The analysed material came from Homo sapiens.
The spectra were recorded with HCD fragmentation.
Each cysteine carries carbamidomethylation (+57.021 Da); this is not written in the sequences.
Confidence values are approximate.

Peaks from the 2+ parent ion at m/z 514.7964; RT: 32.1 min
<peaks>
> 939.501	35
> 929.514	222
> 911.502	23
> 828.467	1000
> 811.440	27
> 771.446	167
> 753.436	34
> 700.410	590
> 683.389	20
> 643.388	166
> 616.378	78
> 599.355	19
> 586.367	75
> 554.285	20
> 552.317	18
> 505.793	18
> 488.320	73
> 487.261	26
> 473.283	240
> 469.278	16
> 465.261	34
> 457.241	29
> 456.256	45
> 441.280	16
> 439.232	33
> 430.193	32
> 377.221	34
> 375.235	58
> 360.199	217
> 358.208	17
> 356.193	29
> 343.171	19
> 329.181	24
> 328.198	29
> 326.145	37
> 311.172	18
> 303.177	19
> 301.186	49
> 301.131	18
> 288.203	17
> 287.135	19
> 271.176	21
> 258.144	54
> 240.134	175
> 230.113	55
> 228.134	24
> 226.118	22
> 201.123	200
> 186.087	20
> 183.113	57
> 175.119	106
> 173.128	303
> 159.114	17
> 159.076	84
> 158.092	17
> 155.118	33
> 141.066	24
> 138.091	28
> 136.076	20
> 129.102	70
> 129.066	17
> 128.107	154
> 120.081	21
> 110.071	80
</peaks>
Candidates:
1. VTGAGGLLGQR: 99%
Modifications: none | Molecular formula: C43H77N15O14 | Intensity explained: 78% | Bond coverage: 10 of 10 | Protein match: 3 beta-hydroxysteroid dehydrogenase/Delta 5-->4-isomerase type 2 (HSD3B2, P26439) | Species: Homo sapiens
Fragment assignments:
- y9, 828.467
- y7, 700.410
- a2, 173.128
- y4, 473.283
- y10, 929.514
- y3, 360.199
- b2, 201.123
- b3-H2O, 240.134
- y8, 771.446
- y6, 643.388
- y1, 175.119
- internal TG, 159.076
- y5, 586.367
- b2-H2O, 183.113
- internal TGA, 230.113
- b3, 258.144
- a4, 301.186
- y4-NH3, 456.256
- y10²⁺, 465.261
- y9-NH3, 811.440
- internal GGL, 228.134
- internal TG-H2O, 141.066
- b4, 329.181
- y10-H2O, 911.502
- y7-NH3, 683.389
- internal GQ, 186.087
- y2, 303.177
- y3-NH3, 343.171
- internal TGAG, 287.135
- p-H2O²⁺, 505.793
- b4-H2O, 311.172
- internal GA, 129.066
- y1-NH3, 158.092